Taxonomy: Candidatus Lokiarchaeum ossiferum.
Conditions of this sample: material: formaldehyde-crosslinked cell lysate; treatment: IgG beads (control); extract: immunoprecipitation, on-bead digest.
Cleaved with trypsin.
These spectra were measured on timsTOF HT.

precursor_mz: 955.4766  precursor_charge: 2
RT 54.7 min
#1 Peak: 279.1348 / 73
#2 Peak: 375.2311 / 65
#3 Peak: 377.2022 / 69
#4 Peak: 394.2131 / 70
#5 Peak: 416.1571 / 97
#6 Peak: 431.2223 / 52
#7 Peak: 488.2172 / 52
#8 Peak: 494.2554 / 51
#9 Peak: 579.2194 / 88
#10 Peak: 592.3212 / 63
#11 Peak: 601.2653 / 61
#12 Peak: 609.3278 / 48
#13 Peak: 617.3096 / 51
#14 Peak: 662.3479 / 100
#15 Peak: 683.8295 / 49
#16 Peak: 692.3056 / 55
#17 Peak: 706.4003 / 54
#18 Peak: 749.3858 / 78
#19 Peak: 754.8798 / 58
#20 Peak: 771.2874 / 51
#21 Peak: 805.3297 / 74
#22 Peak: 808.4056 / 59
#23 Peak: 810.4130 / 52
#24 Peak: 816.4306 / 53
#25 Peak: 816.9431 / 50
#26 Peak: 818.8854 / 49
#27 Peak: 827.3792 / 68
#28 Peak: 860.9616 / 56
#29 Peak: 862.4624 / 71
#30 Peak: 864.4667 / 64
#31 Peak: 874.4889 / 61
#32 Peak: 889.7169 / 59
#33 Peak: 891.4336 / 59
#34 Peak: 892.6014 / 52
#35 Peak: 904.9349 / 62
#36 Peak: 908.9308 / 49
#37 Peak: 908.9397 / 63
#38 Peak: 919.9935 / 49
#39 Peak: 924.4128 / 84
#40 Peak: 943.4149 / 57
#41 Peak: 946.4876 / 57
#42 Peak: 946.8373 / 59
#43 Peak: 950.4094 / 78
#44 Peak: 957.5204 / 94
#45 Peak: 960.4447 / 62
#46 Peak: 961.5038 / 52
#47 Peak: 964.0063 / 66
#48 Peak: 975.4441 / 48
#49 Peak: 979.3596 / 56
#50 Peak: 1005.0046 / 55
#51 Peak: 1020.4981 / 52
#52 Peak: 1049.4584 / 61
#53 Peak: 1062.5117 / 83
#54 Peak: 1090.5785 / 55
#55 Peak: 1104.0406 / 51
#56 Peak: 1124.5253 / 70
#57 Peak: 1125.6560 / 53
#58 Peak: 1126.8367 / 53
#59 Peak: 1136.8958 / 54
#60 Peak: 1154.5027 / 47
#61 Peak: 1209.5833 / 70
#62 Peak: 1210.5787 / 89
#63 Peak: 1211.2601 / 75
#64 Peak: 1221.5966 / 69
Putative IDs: {"DYHYIQEVLSPDFVGK": "near certain"}
Formula: C89H128N20O27; Matched intensity: 15%; Organism: Candidatus Lokiarchaeum
Ions assigned:
#1 Peak: 279.1348 / 73 = ?
#2 Peak: 375.2311 / 65 = ?
#3 Peak: 377.2022 / 69 = ?
#4 Peak: 394.2131 / 70 = ?
#5 Peak: 416.1571 / 97 = b3
#6 Peak: 431.2223 / 52 = ?
#7 Peak: 488.2172 / 52 = ?
#8 Peak: 494.2554 / 51 = ?
#9 Peak: 579.2194 / 88 = b4
#10 Peak: 592.3212 / 63 = ?
#11 Peak: 601.2653 / 61 = ?
#12 Peak: 609.3278 / 48 = ?
#13 Peak: 617.3096 / 51 = ?
#14 Peak: 662.3479 / 100 = y6
#15 Peak: 683.8295 / 49 = ?
#16 Peak: 692.3056 / 55 = b5
#17 Peak: 706.4003 / 54 = ?
#18 Peak: 749.3858 / 78 = y7
#19 Peak: 754.8798 / 58 = ?
#20 Peak: 771.2874 / 51 = ?
#21 Peak: 805.3297 / 74 = ?
#22 Peak: 808.4056 / 59 = ?
#23 Peak: 810.4130 / 52 = ?
#24 Peak: 816.4306 / 53 = y14^2
#25 Peak: 816.9431 / 50 = ?
#26 Peak: 818.8854 / 49 = ?
#27 Peak: 827.3792 / 68 = ?
#28 Peak: 860.9616 / 56 = ?
#29 Peak: 862.4624 / 71 = y8
#30 Peak: 864.4667 / 64 = ?
#31 Peak: 874.4889 / 61 = ?
#32 Peak: 889.7169 / 59 = ?
#33 Peak: 891.4336 / 59 = ?
#34 Peak: 892.6014 / 52 = ?
#35 Peak: 904.9349 / 62 = ?
#36 Peak: 908.9308 / 49 = ?
#37 Peak: 908.9397 / 63 = ?
#38 Peak: 919.9935 / 49 = ?
#39 Peak: 924.4128 / 84 = ?
#40 Peak: 943.4149 / 57 = ?
#41 Peak: 946.4876 / 57 = ?
#42 Peak: 946.8373 / 59 = ?
#43 Peak: 950.4094 / 78 = ?
#44 Peak: 957.5204 / 94 = ?
#45 Peak: 960.4447 / 62 = ?
#46 Peak: 961.5038 / 52 = ?
#47 Peak: 964.0063 / 66 = ?
#48 Peak: 975.4441 / 48 = ?
#49 Peak: 979.3596 / 56 = ?
#50 Peak: 1005.0046 / 55 = ?
#51 Peak: 1020.4981 / 52 = ?
#52 Peak: 1049.4584 / 61 = ?
#53 Peak: 1062.5117 / 83 = ?
#54 Peak: 1090.5785 / 55 = y10
#55 Peak: 1104.0406 / 51 = ?
#56 Peak: 1124.5253 / 70 = ?
#57 Peak: 1125.6560 / 53 = ?
#58 Peak: 1126.8367 / 53 = ?
#59 Peak: 1136.8958 / 54 = ?
#60 Peak: 1154.5027 / 47 = ?
#61 Peak: 1209.5833 / 70 = ?
#62 Peak: 1210.5787 / 89 = ?
#63 Peak: 1211.2601 / 75 = ?
#64 Peak: 1221.5966 / 69 = ?